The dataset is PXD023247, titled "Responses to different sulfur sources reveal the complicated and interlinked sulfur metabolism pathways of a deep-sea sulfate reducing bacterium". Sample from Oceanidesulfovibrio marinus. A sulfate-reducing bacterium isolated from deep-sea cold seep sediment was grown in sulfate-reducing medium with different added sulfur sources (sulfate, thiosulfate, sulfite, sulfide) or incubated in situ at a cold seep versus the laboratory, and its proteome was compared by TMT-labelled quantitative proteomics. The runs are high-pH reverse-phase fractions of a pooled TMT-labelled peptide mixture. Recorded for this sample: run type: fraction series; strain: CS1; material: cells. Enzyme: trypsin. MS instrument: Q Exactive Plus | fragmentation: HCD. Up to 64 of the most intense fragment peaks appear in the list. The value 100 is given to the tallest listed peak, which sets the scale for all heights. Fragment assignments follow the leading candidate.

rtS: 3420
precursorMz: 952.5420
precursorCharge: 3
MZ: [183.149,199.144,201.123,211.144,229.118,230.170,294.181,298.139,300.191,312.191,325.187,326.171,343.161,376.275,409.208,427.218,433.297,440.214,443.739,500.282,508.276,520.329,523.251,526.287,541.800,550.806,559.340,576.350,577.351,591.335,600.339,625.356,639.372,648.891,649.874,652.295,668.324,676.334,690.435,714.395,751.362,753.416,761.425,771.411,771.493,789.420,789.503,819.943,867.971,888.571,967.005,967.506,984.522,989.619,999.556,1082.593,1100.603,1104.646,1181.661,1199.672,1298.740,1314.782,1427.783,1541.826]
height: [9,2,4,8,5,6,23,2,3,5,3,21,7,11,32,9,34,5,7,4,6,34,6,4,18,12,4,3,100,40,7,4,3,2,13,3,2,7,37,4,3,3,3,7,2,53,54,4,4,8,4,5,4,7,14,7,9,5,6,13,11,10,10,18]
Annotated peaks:
y1 376.275
y2 433.297
y3 520.329
y4 577.351
y5 690.435
y6 789.503
y7 888.571
y8 989.619
y9 1104.646
y11 1314.782
b4 676.334
b5 789.420
b7 999.556
b8 1100.603
b9 1199.672
b10 1298.740
b11 1427.783
b12 1541.826
y4-H2O 559.340
y6-H2O 771.493
y11-H2O^2+ 648.891
b5-H2O 771.411
b8-H2O 1082.593
b9-H2O 1181.661
a5 761.425
internal-LP-CO 183.149
internal-VV 199.144
internal-SL 201.123
internal-LP 211.144
internal-VE 229.118
internal-PIT-H2O 294.181
internal-TVV 300.191
internal-PIT 312.191
internal-NPL 325.187
internal-PLD 326.171
internal-VEN 343.161
internal-PLDT 427.218
internal-VENP 440.214
internal-PLDTV 526.287
internal-PLDTVV 625.356
internal-PITVVE 639.372
intact tag 230.170
Peptide: [TMT6plex]-EETSLPITVVENPLDTVVLGSGK[TMT6plex] (confidence 99%)
Modifications: a TMT 6/10/11-plex tag on the N-terminus and a TMT 6/10/11-plex tag on K23
Chemical formula: C121[13C]8H217N27[15N]2O42
Precursor mass error: +3.4 ppm
Explained intensity: 76%
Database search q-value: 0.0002
Source protein: Cell shape-determining protein MreB (mreB, A0A6P1ZK34)
Protein positions: 309-331
Organism: Oceanidesulfovibrio marinus
Observed mass: 2854.604 Da
Order not shown by the fragments: E1-S4, P6-I7, P13-L14